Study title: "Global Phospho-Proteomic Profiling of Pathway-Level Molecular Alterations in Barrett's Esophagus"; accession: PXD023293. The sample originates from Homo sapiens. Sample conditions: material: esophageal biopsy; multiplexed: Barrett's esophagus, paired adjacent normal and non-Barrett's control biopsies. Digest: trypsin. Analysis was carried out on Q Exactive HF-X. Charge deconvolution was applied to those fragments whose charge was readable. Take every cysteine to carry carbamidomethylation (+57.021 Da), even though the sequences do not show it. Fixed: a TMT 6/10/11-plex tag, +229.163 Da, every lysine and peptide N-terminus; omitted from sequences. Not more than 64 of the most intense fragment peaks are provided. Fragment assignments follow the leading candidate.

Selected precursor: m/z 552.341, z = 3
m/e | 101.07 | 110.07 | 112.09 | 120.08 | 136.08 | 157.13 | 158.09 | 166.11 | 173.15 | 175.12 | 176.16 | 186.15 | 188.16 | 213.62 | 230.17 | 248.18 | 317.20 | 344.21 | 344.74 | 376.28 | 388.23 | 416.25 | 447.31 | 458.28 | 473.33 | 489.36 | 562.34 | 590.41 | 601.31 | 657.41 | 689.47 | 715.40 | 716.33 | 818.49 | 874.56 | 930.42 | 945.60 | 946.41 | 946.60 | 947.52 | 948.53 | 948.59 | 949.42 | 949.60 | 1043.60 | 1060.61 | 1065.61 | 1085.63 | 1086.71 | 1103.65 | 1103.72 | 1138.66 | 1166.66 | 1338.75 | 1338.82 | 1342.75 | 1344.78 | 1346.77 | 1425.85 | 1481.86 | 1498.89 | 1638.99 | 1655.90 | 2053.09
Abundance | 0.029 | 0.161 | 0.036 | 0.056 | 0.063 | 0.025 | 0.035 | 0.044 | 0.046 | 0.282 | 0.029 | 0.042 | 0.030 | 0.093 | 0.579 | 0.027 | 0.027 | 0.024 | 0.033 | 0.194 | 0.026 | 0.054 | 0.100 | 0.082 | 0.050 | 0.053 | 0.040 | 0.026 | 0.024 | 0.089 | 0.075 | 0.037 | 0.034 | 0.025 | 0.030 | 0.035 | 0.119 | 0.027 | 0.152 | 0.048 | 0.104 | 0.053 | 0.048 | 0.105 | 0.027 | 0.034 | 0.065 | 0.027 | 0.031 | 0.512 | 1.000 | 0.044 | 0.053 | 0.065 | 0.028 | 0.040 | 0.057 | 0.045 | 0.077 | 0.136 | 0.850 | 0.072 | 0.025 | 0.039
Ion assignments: 376.28 [y_1], 489.36 [y_2], 590.41 [y_3], 818.49 [y_5], 1338.82 [y_7], 317.20 [b_1], 1065.61 [b_5], 1166.66 [b_6], 344.21 [y_4-NH3^2], 1138.66 [a_6], 136.08 [imm. Y], 230.17 [cleaved tag]
Proposed peptide: SYKNNTLK, high, 90%
Explained intensity: 18% | Backbone bonds with an ion: 5 of 7 | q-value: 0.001 | From protein: Ethanolaminephosphotransferase 1 (SELENOI, Q9C0D9) | Position in protein: 245-252